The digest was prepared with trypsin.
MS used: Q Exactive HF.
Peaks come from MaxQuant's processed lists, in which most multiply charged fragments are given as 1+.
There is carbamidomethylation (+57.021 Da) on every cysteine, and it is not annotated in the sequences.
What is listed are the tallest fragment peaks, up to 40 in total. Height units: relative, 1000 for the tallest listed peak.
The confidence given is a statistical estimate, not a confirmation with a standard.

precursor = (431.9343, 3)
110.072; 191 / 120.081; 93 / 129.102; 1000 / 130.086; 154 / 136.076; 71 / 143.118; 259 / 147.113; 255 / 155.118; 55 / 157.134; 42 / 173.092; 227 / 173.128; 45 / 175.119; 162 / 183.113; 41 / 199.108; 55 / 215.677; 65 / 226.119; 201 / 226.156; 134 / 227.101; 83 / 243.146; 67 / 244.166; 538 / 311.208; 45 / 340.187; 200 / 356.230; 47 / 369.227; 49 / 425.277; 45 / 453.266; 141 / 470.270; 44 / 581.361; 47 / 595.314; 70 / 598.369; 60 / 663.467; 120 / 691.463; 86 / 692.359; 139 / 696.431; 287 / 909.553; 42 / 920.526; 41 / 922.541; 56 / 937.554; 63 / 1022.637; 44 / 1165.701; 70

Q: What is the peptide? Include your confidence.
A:
  KAGVNKPELLPK (confidence 0.99)

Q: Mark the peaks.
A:
m/z 120.08: b3-H2O(2+)
m/z 129.10: y1-H2O
m/z 130.09: y1-NH3
m/z 147.11: y1
m/z 183.11: b2-NH3
m/z 226.16: y2-H2O
m/z 244.17: y2
m/z 340.19: PEL internal
m/z 356.23: b4
m/z 470.27: b5
m/z 581.36: y5-H2O
m/z 598.37: b6
m/z 696.43: y6
m/z 909.55: a9
m/z 920.53: b9-NH3
m/z 937.55: b9
m/z 1165.70: y11

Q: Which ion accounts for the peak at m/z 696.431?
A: m/z 696.431, ion y6, the last 6 residues (PELLPK), charge 1+.

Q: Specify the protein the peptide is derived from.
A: TPM domain-containing protein (LOC100843127, I1IWB2), residues 89 to 100.

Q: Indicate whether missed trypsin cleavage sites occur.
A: Cleavage was missed after K1, for a total of 1.